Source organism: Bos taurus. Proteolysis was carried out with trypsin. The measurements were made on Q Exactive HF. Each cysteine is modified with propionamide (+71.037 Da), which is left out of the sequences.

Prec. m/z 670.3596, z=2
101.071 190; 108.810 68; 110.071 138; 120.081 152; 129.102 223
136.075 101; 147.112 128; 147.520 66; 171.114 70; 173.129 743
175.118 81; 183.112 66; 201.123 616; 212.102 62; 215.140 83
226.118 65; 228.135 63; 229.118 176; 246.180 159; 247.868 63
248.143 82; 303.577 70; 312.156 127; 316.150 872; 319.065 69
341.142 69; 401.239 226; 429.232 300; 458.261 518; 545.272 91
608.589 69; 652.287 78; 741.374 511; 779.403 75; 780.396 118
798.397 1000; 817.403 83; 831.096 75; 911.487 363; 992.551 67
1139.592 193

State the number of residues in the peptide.
Residues: 13.

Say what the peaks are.
y(1)+ +K at 147.112 | y(2)+ +V at 246.180 | y(4)+ +PD at 458.261 | y(7)+ +PGE at 741.374 | y(8)+ +G at 798.397 | y(9)+ +L at 911.487 | y(11)+ +DI at 1139.592 | b(2)+ +TV at 201.123 | b(3)+ +D at 316.150 | b(4)+ +I at 429.232 | y(1)-H2O+ at 129.102 | y(8)-H2O+ at 780.396 | b(2)-H2O+ at 183.112 | a(2)+ at 173.129 | a(4)+ at 401.239 | LG internal at 171.114 | GPG internal at 212.102 | DI internal at 229.118 | PDV internal at 312.156

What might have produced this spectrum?
- TVDILGPGEPDVK: 99%